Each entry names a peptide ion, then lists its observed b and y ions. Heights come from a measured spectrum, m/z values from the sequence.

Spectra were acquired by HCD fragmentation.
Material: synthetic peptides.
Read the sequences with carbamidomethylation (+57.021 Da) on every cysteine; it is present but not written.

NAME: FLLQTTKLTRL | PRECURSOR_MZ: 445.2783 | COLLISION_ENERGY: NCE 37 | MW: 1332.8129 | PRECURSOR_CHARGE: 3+
132.102 / 6 <y1>; 261.160 / 8 <b2>; 288.203 / 6 <y2>; 315.719 / 6 <y5++>; 366.242 / 3 <y6++>; 389.251 / 31 <y3>
416.766 / 11 <y7++>; 473.292 / 7 <b8++>; 480.795 / 19 <y8++>; 502.335 / 47 <y4>; 537.338 / 25 <y9++>; 593.880 / 3 <y10++>
630.430 / 29 <y5>; 731.477 / 48 <y6>; 832.525 / 100 <y7>; 960.584 / 31 <y8>; 1073.668 / 3 <y9>

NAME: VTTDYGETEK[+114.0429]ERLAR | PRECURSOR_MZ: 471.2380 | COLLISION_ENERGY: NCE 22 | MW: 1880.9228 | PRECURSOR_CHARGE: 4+
201.123 / 31 <b2>; 372.876 / 15 <y8+++>; 417.198 / 10 <b4>; 434.897 / 3 <y10+++>; 443.764 / 9 <y6++>; 489.251 / 23 <y11+++>
508.286 / 23 <y7++>; 527.594 / 8 <y12+++>; 558.810 / 64 <y8++>; 561.276 / 100 <y13+++>; 580.261 / 4 <b5>; 594.959 / 77 <y14+++>
623.331 / 15 <y9++>; 637.283 / 8 <b6>; 651.842 / 57 <y10++>; 733.373 / 53 <y11++>; 790.887 / 47 <y12++>; 841.411 / 4 <y13++>

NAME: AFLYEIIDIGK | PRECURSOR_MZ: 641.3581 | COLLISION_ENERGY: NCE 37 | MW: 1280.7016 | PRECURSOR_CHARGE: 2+
147.113 / 13 <y1>; 204.134 / 39 <y2>; 219.113 / 100 <b2>; 317.218 / 41 <y3>; 332.197 / 17 <b3>; 432.245 / 35 <y4>
495.260 / 1 <b4>; 545.329 / 25 <y5>; 624.303 / 2 <b5>; 658.413 / 21 <y6>; 787.456 / 26 <y7>; 950.519 / 24 <y8>
1063.603 / 8 <y9>

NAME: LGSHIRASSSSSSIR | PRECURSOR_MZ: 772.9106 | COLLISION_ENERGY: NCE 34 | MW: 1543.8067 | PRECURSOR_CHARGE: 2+
175.119 / 100 <y1>; 395.204 / 50 <b4>; 508.288 / 25 <b5>; 575.812 / 12 <y11++>; 629.313 / 12 <b13++>; 636.331 / 25 <y6>
644.342 / 12 <y12++>; 664.389 / 25 <b6>; 810.395 / 38 <y8>; 881.432 / 62 <y9>; 1257.618 / 25 <b13>; 1370.702 / 25 <b14>

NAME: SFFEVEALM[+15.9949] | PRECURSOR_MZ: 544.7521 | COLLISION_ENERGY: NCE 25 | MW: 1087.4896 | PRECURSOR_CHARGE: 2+
166.053 / 100 <y1>; 235.108 / 28 <b2>; 279.137 / 29 <y2>; 350.174 / 18 <y3>; 382.176 / 7 <b3>; 479.217 / 22 <y4>
511.219 / 15 <b4>; 578.285 / 12 <y5>; 610.287 / 6 <b5>; 707.328 / 3 <y6>; 739.330 / 6 <b6>; 810.367 / 16 <b7>
854.396 / 17 <y7>